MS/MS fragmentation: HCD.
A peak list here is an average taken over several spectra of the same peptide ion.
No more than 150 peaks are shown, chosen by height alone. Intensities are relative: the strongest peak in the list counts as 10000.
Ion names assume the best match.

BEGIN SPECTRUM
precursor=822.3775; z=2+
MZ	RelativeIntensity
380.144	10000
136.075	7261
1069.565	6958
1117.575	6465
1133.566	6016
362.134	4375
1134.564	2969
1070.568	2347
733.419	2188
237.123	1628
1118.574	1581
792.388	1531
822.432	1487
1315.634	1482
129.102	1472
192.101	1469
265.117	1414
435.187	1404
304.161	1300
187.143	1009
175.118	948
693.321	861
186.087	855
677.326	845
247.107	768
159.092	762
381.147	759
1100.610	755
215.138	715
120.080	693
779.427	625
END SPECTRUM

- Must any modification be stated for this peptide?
  Yes, this peptide has oxidation on M9.

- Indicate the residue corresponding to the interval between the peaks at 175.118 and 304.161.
  Observed difference: 129.043. Matching residue: glutamate (E). Residue mass: 129.043.

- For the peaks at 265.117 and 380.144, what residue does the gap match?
  Difference 115.027, in line with aspartate (D) (residue mass 115.027).

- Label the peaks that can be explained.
  175.118: y1 +R, 304.161: y2 +E, 693.321: y5 +M(+15.99)LE, 792.388: y6 +V, 1133.566: y9 +PML, 265.117: b2 +YT, 380.144: b3 +D, 1069.565: y9-CH4SO, 1315.634: y11-CH4SO, 247.107: b2-H2O, 362.134: b3-H2O, 237.123: a2, 136.075: Y immonium, 381.147: b3 iso1, 1070.568: y9-CH4SO iso1, 1134.564: y9 iso1

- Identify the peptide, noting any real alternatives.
  YTDMPMLVM(+15.99)LEER
Confidence: confident